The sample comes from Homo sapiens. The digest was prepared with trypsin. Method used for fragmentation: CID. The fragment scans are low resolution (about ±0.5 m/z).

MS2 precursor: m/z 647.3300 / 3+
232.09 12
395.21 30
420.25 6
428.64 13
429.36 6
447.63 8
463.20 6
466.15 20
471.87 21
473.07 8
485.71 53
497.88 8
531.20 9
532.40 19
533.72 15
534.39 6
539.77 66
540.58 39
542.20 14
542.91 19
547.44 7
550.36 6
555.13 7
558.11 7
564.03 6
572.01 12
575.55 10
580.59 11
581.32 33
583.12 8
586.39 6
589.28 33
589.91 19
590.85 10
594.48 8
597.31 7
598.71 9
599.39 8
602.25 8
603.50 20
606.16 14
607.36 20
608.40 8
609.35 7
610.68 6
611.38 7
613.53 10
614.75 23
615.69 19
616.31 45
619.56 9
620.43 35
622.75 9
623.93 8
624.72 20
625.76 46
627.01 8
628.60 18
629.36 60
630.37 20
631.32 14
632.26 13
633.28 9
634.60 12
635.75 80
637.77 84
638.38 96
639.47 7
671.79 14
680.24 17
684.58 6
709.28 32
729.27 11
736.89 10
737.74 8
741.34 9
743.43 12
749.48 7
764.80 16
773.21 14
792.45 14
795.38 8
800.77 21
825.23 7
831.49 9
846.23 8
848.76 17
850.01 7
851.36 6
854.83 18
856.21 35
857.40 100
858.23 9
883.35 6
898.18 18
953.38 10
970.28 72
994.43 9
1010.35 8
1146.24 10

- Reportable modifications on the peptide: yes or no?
  Yes. Present: oxidation on M5 and oxidation on M11.

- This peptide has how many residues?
  A total of 17 residues.

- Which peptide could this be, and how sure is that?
  LLLKM(+15.99)GANINM(+15.99)QDAYGR (near certain, 99%)

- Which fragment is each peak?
  - y_2, 232.09
- y_3, 395.21
- b_8 2+, 429.36
- y_4, 466.15
- y_8 2+ or b_9 2+, 485.71
- y_9 2+, 542.20
- b_10 2+, 542.91
- y_5, 581.32
- b_5-H2O, 597.31
- y_10 2+, 599.39
- b_11-H2O 2+, 607.36
- b_11 2+, 616.31
- y_11 2+, 634.60
- b_12 2+, 680.24
- y_6, 709.28
- y_13 2+, 736.89
- b_7, 743.43
- b_14 2+, 773.21
- y_14 2+, 800.77
- b_15 2+, 854.83
- y_7, 856.21
- b_8 or y_15 2+, 857.40
- b_16 2+, 883.35
- y_8, 970.28

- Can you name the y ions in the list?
  y2, y3, y4, y5, y6, y7, y8, y9, y10, y11, y13 and y14.

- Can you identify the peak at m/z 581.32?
  m/z 581.32 is due to y_5, that is, the last 5 residues (DAYGR), charge 1+.

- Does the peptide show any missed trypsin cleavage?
  Yes; the enzyme missed 1, after K4.